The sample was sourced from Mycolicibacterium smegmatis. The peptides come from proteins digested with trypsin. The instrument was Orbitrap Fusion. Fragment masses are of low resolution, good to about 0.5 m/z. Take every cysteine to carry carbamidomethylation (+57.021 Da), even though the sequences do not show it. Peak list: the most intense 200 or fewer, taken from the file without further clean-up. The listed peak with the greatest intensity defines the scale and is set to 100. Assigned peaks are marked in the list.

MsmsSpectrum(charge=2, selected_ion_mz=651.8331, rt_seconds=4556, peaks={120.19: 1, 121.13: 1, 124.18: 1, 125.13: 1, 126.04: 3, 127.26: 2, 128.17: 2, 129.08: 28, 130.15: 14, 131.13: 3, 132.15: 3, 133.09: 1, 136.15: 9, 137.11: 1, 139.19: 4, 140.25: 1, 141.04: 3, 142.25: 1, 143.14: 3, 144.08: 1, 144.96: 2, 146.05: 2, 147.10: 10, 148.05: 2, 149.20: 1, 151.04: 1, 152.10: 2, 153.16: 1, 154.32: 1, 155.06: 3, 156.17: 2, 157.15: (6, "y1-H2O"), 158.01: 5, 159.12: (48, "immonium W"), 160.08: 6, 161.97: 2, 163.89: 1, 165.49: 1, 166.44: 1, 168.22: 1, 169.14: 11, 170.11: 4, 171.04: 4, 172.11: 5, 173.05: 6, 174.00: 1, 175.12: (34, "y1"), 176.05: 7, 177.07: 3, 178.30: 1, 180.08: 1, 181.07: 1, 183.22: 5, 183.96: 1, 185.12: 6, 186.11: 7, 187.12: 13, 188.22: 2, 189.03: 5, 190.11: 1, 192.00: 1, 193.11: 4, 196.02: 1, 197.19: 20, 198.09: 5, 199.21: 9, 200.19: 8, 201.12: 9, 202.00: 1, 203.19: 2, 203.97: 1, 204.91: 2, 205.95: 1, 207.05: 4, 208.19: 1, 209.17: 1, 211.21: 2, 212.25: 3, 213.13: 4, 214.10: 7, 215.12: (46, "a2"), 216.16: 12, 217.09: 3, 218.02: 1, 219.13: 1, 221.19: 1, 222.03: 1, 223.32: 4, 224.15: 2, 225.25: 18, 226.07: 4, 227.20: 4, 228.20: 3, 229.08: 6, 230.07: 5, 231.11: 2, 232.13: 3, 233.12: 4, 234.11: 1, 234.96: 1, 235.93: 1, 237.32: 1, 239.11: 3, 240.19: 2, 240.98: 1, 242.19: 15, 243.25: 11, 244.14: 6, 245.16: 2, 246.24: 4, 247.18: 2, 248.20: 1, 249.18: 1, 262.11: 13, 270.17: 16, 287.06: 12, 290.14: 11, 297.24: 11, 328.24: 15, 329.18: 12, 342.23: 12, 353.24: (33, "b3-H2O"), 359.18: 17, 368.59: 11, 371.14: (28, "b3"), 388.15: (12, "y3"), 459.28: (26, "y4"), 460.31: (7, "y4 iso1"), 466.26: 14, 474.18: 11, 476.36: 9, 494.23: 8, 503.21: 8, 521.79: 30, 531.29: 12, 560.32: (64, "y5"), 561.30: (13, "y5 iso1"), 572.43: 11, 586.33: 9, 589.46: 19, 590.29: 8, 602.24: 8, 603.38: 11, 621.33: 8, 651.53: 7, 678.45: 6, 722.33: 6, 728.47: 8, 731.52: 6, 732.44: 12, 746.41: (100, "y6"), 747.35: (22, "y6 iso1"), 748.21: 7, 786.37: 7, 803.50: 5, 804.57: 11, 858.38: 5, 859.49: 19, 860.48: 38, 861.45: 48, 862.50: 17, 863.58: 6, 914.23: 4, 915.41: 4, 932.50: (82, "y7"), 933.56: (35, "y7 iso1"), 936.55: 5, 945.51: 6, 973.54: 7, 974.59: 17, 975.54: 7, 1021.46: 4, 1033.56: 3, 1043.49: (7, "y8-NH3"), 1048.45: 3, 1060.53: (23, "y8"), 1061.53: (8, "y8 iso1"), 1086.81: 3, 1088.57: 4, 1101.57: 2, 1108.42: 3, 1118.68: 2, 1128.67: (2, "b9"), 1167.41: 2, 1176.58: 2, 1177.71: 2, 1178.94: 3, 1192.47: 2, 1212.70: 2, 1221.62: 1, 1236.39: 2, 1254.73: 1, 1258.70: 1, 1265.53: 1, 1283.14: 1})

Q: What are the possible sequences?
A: ELQWWTANVR
How sure: 99%

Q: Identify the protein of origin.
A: Uncharacterized protein (MSMEI_3860, I7FNN4), residues 182 to 191; it is shared, with other genes numbering 1.

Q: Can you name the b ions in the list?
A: b3 and b9.